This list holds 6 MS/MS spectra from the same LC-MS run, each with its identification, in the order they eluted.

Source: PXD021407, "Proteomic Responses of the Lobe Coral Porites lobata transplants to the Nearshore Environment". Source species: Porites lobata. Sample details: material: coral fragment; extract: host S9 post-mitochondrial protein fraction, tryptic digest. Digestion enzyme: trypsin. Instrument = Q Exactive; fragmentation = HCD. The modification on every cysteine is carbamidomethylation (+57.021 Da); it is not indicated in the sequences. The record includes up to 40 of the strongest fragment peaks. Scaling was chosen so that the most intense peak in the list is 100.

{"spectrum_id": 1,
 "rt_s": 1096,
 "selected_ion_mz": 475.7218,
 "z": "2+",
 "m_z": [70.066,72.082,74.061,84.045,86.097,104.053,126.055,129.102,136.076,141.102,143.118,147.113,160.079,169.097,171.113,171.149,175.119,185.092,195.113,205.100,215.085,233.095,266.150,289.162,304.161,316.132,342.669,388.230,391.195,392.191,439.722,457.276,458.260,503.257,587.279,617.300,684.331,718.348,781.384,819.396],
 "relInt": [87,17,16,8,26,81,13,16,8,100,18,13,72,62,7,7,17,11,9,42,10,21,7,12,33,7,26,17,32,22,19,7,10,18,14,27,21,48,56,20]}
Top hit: MTTNDVNR (0.99)
PTMs: none
Cleavages seen: 7 of 7
Precursor neutral mass: 949.429 Da
Peaks accounted for: immonium V (72.082), immonium T (74.061), immonium M (104.053), y1 (175.119), a2 (205.100), b2-H2O (215.085), b2 (233.095), y2 (289.162), b3-H2O (316.132), y3 (388.230), y4 (503.257), y5 (617.300), y6 (718.348), y7 (819.396)

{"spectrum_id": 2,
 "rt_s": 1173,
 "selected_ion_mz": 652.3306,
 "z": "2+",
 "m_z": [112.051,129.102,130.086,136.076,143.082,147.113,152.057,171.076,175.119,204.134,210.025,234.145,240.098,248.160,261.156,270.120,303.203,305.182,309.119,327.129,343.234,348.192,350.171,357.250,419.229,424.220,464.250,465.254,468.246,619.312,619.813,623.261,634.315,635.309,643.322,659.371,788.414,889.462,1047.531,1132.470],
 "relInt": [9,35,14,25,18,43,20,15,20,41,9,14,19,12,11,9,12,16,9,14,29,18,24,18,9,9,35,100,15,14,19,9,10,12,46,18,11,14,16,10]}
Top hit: QQSATEGSATPVK (0.99)
PTMs: none
Cleavages seen: 6 of 12
Precursor neutral mass: 1302.647 Da
Peaks accounted for: y1-H2O (129.102), y1-NH3 (130.086), y1 (147.113), b2-NH3 (240.098), b3-NH3 (327.129), y3 (343.234), prec-H2O++ (643.322), y7 (659.371), y8 (788.414), y9 (889.462), y11 (1047.531)

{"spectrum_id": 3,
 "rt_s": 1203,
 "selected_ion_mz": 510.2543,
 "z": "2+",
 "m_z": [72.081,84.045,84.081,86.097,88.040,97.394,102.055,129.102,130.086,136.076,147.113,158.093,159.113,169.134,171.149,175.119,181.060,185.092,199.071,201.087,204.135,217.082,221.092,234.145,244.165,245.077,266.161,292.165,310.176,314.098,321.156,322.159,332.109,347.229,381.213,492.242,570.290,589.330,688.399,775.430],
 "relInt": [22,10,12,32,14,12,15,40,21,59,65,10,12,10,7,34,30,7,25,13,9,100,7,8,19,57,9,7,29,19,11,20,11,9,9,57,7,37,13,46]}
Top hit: DESVNQTVK (0.99)
PTMs: none
Cleavages seen: 5 of 8
Precursor neutral mass: 1018.494 Da
Peaks accounted for: immonium V (72.081), immonium E-H2O (84.045), immonium K-NH3 (84.081), a1 (88.040), immonium E (102.055), y1-H2O (129.102), y1-NH3 (130.086), y1 (147.113), a2 (217.082), b2 (245.077), b3-H2O (314.098), b3 (332.109), y3 (347.229), y5 (589.330), y6 (688.399), y7 (775.430)

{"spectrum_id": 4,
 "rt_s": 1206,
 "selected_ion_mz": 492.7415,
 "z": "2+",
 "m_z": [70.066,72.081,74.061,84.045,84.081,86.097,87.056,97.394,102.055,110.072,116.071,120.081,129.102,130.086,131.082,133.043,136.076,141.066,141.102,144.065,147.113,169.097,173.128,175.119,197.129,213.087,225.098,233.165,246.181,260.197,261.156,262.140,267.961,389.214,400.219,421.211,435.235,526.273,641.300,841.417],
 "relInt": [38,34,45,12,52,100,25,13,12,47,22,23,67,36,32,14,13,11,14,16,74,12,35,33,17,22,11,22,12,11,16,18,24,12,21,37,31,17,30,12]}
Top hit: (+42.01)-TSLDHQGGK (0.99)
PTMs: acetylation on the N-terminus
Cleavages seen: 6 of 8
Precursor neutral mass: 983.468 Da
Peaks accounted for: immonium T (74.061), immonium Q-NH3 (84.045), immonium K-NH3 (84.081), immonium L/I (86.097), immonium H (110.072), a1 (116.071), y1-H2O (129.102), y1-NH3 (130.086), b1 (144.065), y1 (147.113), b2-H2O (213.087), y3 (261.156), y4 (389.214), y8++ (421.211), y5 (526.273), y6 (641.300), y8 (841.417)

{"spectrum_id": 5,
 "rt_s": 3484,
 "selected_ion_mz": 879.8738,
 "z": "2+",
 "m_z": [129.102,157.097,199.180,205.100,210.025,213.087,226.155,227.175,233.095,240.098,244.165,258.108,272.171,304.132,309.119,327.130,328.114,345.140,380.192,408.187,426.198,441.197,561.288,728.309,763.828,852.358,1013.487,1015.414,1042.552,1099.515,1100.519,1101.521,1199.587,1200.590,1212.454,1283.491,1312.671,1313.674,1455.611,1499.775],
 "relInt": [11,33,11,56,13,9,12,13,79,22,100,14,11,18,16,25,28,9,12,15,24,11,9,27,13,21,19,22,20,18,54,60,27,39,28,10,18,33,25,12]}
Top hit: TMAPDDLYCMTTDPK (0.90)
PTMs: only the fixed ones
Cleavages seen: 6 of 14
Precursor neutral mass: 1757.733 Da
Peaks accounted for: y1-H2O (129.102), a2 (205.100), y2-H2O (226.155), b2 (233.095), y2 (244.165), b3 (304.132), internal-PDD (328.114), internal-PDDL (441.197), y5 (561.288), y12++ (728.309), y13++ (763.828), y7 (852.358), y8 (1015.414), y12 (1455.611)

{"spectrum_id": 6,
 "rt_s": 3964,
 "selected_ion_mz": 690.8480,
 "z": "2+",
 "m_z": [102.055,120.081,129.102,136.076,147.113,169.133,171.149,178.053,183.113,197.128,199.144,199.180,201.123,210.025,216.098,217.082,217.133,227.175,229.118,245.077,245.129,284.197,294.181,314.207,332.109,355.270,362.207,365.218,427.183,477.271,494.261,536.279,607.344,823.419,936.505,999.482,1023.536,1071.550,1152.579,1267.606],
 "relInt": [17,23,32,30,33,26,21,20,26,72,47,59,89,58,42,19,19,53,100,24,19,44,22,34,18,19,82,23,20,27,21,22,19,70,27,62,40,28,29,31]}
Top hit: IDESLSELEAFK (0.99)
PTMs: none
Cleavages seen: 10 of 11
Precursor neutral mass: 1379.681 Da
Peaks accounted for: immonium E (102.055), immonium F (120.081), y1-H2O (129.102), y1 (147.113), a2 (201.123), b2 (229.118), y2 (294.181), internal-DES (332.109), y3 (365.218), b4-H2O (427.183), y4 (494.261), y5 (607.344), y7 (823.419), y8 (936.505), y9 (1023.536), y10 (1152.579), y11 (1267.606)